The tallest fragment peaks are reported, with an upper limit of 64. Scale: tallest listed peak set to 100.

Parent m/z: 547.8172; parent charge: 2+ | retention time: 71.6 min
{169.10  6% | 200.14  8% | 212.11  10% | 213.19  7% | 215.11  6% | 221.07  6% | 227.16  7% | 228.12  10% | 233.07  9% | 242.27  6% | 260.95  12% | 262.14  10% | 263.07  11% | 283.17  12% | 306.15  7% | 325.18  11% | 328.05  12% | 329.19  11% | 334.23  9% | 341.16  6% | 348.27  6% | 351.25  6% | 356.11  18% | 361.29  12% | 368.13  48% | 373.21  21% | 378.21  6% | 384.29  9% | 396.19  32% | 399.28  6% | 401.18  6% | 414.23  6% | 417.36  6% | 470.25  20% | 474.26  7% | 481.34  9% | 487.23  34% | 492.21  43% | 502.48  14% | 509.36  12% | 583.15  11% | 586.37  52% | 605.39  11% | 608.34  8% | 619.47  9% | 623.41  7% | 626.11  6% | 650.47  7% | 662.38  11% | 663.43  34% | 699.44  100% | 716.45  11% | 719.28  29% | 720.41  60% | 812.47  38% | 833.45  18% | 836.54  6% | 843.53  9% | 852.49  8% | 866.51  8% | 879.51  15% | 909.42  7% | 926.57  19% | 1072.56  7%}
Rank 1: APNIIVNPEK (99%)
Mods: none; Molecular formula: C49H83N13O15; Share of listed intensity explained: 39%; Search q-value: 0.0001
Peak assignments:
373.21  y3
487.23  y4
586.37  y5
699.44  y6
812.47  y7
926.57  y8
169.10  b2
283.17  b3
396.19  b4
509.36  b5
608.34  b6
356.11  y3-NH3
470.25  y4-NH3
378.21  b4-H2O
481.34  a5

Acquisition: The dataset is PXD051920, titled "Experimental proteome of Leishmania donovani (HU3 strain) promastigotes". The material is from Leishmania donovani. Sample details: strain: HU3; material: promastigote cells; time: mid-logarithmic growth phase; medium: RPMI with 10% fetal bovine serum and hemin. The digesting enzyme was trypsin. MS used: LTQ Orbitrap Velos. Expect fragment mass errors of up to 0.5 m/z.